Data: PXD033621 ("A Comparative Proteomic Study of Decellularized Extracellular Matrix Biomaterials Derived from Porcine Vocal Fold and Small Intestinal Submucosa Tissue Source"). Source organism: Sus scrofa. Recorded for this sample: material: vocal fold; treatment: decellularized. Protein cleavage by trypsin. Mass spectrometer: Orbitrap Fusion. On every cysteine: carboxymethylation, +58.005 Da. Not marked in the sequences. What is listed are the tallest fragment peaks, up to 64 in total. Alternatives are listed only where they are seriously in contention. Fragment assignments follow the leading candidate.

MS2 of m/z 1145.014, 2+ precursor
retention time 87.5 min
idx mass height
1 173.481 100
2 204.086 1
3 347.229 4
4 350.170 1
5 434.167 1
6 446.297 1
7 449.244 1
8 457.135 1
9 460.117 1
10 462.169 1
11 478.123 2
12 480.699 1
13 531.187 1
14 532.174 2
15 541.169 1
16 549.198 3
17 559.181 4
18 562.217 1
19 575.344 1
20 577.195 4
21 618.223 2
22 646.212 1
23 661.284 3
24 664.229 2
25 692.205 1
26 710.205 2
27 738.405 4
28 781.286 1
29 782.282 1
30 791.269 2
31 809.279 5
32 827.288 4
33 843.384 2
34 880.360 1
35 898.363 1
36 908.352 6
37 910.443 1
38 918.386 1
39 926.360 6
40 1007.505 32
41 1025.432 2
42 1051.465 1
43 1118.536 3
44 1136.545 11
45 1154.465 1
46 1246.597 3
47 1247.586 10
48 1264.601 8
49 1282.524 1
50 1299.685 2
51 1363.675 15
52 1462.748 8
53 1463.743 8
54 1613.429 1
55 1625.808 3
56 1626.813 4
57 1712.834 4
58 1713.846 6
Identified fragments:
y3: 347.229
internal VSY: 350.170
y4: 446.297
b5-H2O: 460.117
b5: 478.123
a6: 549.198
b6-H2O: 559.181
internal PGDYE: 562.217
y5: 575.344
b6: 577.195
b7-H2O: 646.212
internal PGDYEV: 661.284
b7: 664.229
y6: 738.405
b8-H2O: 809.279
b8: 827.288
a9: 898.363
b9-H2O: 908.352
y8: 910.443
b9: 926.360
y9: 1007.505
b10: 1025.432
y10-H2O: 1118.536
y10: 1136.545
y11-H2O: 1246.597
y11-NH3: 1247.586
y11: 1264.601
b12: 1282.524
y12: 1363.675
y13: 1462.748
y13 iso1: 1463.743
y14: 1625.808
y14 iso1: 1626.813
y15: 1712.834
y15 iso1: 1713.846
Peptide: DGSCGVSYVVQEPGDYEVSIK
ID confidence: confident, 99%
Other candidates: none
Residues whose order the peaks leave open: D1-G5, G14-D15, S19-K21